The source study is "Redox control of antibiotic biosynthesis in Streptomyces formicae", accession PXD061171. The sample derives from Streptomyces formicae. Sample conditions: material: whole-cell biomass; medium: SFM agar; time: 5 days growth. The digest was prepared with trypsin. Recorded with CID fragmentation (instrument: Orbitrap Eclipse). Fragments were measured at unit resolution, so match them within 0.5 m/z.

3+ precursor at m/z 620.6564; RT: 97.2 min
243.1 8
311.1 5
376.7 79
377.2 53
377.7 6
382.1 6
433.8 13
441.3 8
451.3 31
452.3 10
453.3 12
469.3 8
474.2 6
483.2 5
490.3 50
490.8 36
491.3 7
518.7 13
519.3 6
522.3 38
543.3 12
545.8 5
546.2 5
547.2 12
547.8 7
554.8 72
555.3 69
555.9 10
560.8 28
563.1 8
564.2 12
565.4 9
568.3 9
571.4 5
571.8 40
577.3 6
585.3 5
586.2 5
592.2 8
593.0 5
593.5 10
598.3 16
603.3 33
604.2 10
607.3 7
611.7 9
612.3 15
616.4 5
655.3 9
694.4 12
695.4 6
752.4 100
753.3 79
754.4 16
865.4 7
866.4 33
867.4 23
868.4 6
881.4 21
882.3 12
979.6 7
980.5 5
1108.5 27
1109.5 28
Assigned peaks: 376.7 -> y6(2+) | 433.8 -> b5(2+) | 441.3 -> y7(2+) | 451.3 -> y3-H2O | 469.3 -> y3 | 490.3 -> b6(2+) | 545.8 -> b7-H2O(2+) | 554.8 -> b7(2+) | 598.3 -> y4 | 603.3 -> b8(2+) | 655.3 -> y5 | 694.4 -> b3 | 695.4 -> b3+i | 752.4 -> y6 | 866.4 -> b5 | 867.4 -> b5+i | 881.4 -> y7 | 882.3 -> y7+i | 979.6 -> b6 | 980.5 -> b6+i | 1108.5 -> b7 | 1109.5 -> y9
Possible identities:
- [+304.2071]-FLEGDLEPGEFFR - 99%
Modifications: a TMTpro tag on the N-terminus
Chemical formula: C81[13C]7H127N17[15N]2O25
Share of listed intensity explained: 49%
Observed mass: 1858.947 Da
Order taken from the database: F1-E3, F11-R13